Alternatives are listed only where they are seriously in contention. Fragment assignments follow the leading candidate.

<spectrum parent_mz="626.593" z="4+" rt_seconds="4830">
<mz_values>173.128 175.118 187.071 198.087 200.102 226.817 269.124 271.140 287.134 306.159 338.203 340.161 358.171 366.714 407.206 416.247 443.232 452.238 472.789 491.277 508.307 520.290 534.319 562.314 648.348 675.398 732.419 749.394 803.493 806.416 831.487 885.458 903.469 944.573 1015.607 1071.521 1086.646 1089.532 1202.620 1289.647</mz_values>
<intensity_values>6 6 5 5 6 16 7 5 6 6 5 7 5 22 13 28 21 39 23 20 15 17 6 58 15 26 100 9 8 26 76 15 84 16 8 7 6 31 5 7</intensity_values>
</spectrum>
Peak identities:
mz,ion
175.118,y1
187.071,internal-GE
200.102,internal-AQ
269.124,internal-AQS-H2O
271.140,internal-AAQ
287.134,internal-AQS
306.159,y2
358.171,internal-AAQS
407.206,y3
443.232,y8-H2O^2+
452.238,y8^2+
491.277,b2
520.290,y4
534.319,a3
562.314,b3
648.348,y5
675.398,b4
732.419,b5
749.394,y6
803.493,a6
806.416,y7
831.487,b6
885.458,y8-H2O
903.469,y8
944.573,b7
1015.607,b8
1071.521,y10-H2O
1086.646,b9
1089.532,y10
1202.620,y11
1289.647,y12
Candidate peptides:
- [TMTpro]-GEAIGVIAAQSIGEPGTQLTMR [high, 99%]
PTMs: a TMTpro tag on the N-terminus
Formula: C101[13C]7H184N28[15N]2O35S
Calculated monoisotopic mass: 2502.3437 Da
Share of listed intensity explained: 84%
Backbone bonds with an ion: 19 of 21
Stretches of unproven order: G1-E2, G13-E14

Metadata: For digestion, trypsin was used. Data acquired on Orbitrap Fusion Lumos.